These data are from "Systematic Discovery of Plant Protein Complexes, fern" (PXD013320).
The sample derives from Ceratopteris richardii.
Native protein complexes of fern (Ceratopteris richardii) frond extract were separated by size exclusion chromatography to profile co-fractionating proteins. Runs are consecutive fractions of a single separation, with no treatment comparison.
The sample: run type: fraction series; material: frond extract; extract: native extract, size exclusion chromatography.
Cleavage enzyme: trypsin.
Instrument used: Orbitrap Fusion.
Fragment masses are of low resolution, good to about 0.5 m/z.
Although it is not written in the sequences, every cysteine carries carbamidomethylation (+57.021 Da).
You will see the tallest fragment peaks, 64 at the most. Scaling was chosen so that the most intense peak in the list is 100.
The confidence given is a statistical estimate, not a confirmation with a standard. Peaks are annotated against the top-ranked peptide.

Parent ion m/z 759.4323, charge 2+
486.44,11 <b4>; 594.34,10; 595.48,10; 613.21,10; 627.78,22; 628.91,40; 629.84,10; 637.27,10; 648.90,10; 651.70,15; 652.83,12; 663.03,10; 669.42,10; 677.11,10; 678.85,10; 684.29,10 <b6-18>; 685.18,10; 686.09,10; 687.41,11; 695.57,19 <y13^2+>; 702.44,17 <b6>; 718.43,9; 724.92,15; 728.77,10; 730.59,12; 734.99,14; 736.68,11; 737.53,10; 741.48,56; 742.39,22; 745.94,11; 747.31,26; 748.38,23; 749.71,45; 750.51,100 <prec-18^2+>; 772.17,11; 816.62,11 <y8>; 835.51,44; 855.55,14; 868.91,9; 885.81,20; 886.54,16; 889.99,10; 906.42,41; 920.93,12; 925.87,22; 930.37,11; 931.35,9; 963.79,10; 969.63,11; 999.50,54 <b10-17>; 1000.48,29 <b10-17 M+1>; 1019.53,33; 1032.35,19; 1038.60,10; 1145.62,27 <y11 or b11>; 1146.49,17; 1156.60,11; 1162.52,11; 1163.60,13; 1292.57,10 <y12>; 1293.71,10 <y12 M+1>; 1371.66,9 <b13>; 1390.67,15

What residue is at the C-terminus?
K = lysine.

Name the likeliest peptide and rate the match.
  KPFLSESAVGELLK | 98%

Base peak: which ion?
The ion prec-18^2+ accounts for m/z 750.51: the whole peptide after loss of water.

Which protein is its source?
phosphoribosylformylglycinamidine synthase (KP509_32G050500, A0A8T2QUX2), residues 96 to 109.

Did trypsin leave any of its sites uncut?
None present.

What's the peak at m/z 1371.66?
It is b13 at m/z 1371.66: the first 13 residues (KPFLSESAVGELL), charge 1+.